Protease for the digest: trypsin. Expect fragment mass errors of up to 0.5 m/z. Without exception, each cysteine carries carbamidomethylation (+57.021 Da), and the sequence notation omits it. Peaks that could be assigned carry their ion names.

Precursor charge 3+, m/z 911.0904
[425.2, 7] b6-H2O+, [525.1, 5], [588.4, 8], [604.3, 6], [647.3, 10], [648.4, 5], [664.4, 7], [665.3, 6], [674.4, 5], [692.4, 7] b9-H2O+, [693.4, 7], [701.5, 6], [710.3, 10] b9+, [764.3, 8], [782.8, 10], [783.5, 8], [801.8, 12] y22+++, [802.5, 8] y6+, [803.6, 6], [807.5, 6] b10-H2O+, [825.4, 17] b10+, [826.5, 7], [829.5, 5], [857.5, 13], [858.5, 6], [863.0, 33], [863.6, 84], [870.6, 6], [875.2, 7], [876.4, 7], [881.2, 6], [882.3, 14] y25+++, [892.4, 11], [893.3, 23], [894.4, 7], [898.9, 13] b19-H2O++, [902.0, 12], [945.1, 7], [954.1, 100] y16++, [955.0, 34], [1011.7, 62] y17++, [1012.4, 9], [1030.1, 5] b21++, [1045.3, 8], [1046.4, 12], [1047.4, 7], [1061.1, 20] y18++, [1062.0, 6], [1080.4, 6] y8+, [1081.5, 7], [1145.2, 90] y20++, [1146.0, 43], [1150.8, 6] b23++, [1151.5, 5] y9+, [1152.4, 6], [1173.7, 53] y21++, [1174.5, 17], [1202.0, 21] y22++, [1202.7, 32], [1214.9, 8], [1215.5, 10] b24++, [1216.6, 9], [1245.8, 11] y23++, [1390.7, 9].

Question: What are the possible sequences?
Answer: SGPSGGPAVDPATHDYAAYDEIKEQR
Reliability: 99%

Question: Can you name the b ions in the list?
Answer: b9, b10, b21, b23 and b24.

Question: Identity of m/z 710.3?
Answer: The ion b9+ accounts for m/z 710.3: the first 9 residues (SGPSGGPAV), charge 1+.

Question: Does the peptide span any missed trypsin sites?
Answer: 1 in total, after K23.